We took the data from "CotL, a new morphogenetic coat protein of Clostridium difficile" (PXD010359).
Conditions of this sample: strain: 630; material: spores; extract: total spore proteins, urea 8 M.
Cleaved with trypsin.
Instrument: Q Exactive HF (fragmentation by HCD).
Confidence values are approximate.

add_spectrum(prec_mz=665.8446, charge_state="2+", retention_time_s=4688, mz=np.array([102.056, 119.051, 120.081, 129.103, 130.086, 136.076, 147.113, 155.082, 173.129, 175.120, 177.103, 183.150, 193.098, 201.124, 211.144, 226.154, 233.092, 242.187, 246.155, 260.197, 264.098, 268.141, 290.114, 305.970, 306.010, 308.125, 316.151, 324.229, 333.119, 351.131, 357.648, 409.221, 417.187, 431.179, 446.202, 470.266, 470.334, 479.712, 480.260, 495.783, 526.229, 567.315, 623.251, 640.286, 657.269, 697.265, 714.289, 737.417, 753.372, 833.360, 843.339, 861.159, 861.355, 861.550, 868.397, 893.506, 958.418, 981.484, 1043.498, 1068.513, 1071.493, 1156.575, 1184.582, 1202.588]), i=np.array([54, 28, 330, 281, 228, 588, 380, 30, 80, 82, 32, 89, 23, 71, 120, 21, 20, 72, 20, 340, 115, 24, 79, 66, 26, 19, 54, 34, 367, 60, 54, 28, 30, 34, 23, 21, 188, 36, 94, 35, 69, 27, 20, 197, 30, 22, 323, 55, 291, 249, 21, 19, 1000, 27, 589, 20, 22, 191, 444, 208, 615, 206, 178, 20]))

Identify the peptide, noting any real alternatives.
[-17.0265]-QREEMGFPLLK
Confidence: very strong

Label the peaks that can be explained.
y1 = 147.113 | y2 = 260.197 | y4 = 470.334 | b2 = 268.141 | b4 = 526.229 | b5 = 657.269 | b6 = 714.289 | b6^2 = 357.648 | b7 = 861.355 | b7^2 = 431.179 | b8 = 958.418 | b8^2 = 479.712 | b9 = 1071.493 | b10 = 1184.582 | y1-18 = 129.103 | y1-17 = 130.086 | y2-18 = 242.187 | b6-17 = 697.265 | b7-18 = 843.339 | a7 = 833.360 | a9 = 1043.498 | internal-PL-28 = 183.150 | internal-PL = 211.144 | internal-PLL = 324.229 | imm E = 102.056 | imm F = 120.081